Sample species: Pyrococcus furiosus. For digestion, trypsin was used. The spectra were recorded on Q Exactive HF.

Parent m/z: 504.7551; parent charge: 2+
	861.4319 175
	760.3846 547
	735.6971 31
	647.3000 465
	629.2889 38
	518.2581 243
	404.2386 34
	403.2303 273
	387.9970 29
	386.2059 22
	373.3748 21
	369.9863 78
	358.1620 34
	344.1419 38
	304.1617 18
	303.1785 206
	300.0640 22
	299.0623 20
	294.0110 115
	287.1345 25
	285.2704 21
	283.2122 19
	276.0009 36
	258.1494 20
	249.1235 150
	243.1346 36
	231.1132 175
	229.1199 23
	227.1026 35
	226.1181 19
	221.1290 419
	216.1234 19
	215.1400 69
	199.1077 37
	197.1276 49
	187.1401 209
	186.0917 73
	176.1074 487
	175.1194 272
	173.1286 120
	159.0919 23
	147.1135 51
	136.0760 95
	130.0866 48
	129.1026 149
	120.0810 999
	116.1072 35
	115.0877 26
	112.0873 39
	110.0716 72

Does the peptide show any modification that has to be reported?
No, none.

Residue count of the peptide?
The peptide has 8 residues.

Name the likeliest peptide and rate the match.
FTIEDVER
Posterior probability: 99%

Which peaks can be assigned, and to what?
m/z 112.0873: imm. R-NH3
m/z 120.0810: imm. F
m/z 175.1194: y1
m/z 197.1276: TI-H2O internal
m/z 215.1400: TI internal
m/z 221.1290: a2
m/z 229.1199: VE internal
m/z 231.1132: b2-H2O
m/z 243.1346: IE internal
m/z 249.1235: b2
m/z 287.1345: y2-NH3
m/z 304.1617: y2
m/z 358.1620: IED internal
m/z 386.2059: y3-NH3
m/z 403.2303: y3
m/z 518.2581: y4
m/z 629.2889: y5-H2O
m/z 647.3000: y5
m/z 760.3846: y6
m/z 861.4319: y7

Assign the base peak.
The ion imm. F accounts for m/z 120.0810: the immonium ion of phenylalanine.

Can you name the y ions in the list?
y1, y2, y3, y4, y5, y6 and y7.

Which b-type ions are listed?
b2.